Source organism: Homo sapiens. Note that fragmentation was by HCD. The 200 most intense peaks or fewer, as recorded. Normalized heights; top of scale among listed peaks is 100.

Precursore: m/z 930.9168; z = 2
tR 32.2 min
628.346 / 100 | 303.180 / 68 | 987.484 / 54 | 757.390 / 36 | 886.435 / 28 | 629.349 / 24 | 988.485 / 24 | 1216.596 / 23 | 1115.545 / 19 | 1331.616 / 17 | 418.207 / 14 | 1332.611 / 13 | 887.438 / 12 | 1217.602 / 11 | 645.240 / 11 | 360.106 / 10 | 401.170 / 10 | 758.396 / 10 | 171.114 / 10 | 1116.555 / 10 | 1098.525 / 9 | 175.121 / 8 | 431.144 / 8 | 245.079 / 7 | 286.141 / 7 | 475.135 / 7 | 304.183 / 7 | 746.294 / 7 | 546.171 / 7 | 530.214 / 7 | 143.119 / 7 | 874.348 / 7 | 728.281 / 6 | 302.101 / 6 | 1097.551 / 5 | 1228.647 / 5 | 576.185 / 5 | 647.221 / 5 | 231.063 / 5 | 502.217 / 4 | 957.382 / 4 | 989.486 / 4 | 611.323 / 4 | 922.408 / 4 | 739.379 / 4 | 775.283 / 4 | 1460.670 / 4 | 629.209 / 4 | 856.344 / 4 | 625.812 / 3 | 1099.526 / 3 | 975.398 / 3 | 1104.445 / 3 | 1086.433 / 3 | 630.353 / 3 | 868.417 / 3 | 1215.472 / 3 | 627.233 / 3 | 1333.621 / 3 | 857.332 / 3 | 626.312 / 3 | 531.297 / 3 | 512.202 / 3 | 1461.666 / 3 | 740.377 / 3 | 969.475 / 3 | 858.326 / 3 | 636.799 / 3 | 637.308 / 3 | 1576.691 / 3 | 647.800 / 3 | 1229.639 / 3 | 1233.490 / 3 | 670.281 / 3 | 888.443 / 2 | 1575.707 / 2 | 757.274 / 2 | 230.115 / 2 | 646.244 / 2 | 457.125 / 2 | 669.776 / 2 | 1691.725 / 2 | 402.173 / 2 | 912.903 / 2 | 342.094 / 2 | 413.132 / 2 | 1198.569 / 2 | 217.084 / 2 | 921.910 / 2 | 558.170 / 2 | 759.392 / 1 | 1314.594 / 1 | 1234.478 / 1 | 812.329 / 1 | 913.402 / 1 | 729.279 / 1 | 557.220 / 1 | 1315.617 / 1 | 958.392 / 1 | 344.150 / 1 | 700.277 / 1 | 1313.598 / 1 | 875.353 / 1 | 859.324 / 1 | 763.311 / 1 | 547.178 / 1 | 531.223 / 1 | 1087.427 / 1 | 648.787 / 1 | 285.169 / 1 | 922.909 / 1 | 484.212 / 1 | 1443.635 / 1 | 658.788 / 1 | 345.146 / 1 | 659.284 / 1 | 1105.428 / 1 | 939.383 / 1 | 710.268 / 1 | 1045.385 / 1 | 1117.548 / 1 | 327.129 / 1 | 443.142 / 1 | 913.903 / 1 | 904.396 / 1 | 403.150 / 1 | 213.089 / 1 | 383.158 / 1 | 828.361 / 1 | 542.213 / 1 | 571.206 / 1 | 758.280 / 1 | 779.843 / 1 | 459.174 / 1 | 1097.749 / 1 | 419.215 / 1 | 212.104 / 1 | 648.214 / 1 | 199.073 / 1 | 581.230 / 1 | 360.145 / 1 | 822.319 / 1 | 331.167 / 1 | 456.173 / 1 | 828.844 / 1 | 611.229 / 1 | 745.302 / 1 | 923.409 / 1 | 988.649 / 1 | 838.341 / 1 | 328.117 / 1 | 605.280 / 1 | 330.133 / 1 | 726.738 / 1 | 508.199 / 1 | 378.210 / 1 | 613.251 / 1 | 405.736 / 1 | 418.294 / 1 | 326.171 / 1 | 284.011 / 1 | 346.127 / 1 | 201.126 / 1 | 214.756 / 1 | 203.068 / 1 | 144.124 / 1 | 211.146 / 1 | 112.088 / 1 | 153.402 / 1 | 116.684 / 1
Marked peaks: 175.121 = y1 +R, 303.180 = y2 +Q, 418.207 = y3 +D, 531.297 = y4 +L, 628.346 = y5 +P, 757.390 = y6 +E, 886.435 = y7 +E, 987.484 = y8 +T, 1115.545 = y9 +Q, 1216.596 = y10 +T, 1331.616 = y11 +D, 1460.670 = y12 +E, 1575.707 = y13 +D, 171.114 = b2 +VA, 286.141 = b3 +D, 401.170 = b4 +D, 530.214 = b5 +E, 645.240 = b6 +D, 746.294 = b7 +T, 874.348 = b8 +Q, 975.398 = b9 +T, 1104.445 = b10 +E, 1233.490 = b11 +E, 1443.635 = b13 +PL, 285.169 = y2-H2O, 611.323 = y5-NH3, 739.379 = y6-H2O, 868.417 = y7-H2O, 969.475 = y8-H2O, 1098.525 = y9-NH3, 1198.569 = y10-H2O, 1313.598 = y11-H2O, 1314.594 = y11-NH3, 779.843 = y13-NH3²⁺, 383.158 = b4-H2O, 512.202 = b5-H2O, 627.233 = b6-H2O, 728.281 = b7-H2O, 856.344 = b8-H2O, 857.332 = b8-NH3, 957.382 = b9-H2O, 1086.433 = b10-H2O, 1215.472 = b11-H2O, 143.119 = a2, 502.217 = a5, 921.910 = p-H2O²⁺, 922.408 = p-NH3²⁺, 199.073 = internal-DT-H2O, 203.068 = internal-DD-CO, 211.146 = internal-PL, 212.104 = internal-TQ-H2O, 217.084 = internal-DT, 230.115 = internal-TQ, 231.063 = internal-DD, 245.079 = internal-DE, 302.101 = internal-ADD, 328.117 = internal-EDT-H2O, 342.094 = internal-DDE-H2O, 345.146 = internal-DTQ, 346.127 = internal-EDT, 360.106 = internal-DDE, 360.145 = internal-TEE, 431.144 = internal-ADDE, 475.135 = internal-DDED, 112.088 = R-NH3 immonium, 144.124 = a2 13C, 304.183 = y2 13C, 402.173 = b4 13C, 419.215 = y3 13C, 629.349 = y5 13C, 630.353 = y5 13C2, 646.244 = b6 13C, 729.279 = b7-H2O 13C, 740.377 = y6-H2O 13C, 758.396 = y6 13C, 759.392 = y6 13C2, 875.353 = b8 13C, 887.438 = y7 13C, 888.443 = y7 13C2, 922.909 = p-NH3²⁺ 13C, 923.409 = p-NH3²⁺ 13C2, 958.392 = b9-H2O 13C, 988.485 = y8 13C, 989.486 = y8 13C2, 1087.427 = b10-H2O 13C, 1099.526 = y9-NH3 13C, 1116.555 = y9 13C, 1217.602 = y10 13C, 1332.611 = y11 13C, 1333.621 = y11 13C2, 1461.666 = y12 13C
Top candidate: VADDEDTQTEEPLDQR (99%)
Molecular formula: C74H117N21O35
Theoretical neutral mass: 1859.8021 Da
Error: +9.1 ppm
Taxon: Homo sapiens
Order not fixed by the main ion series: V1-A2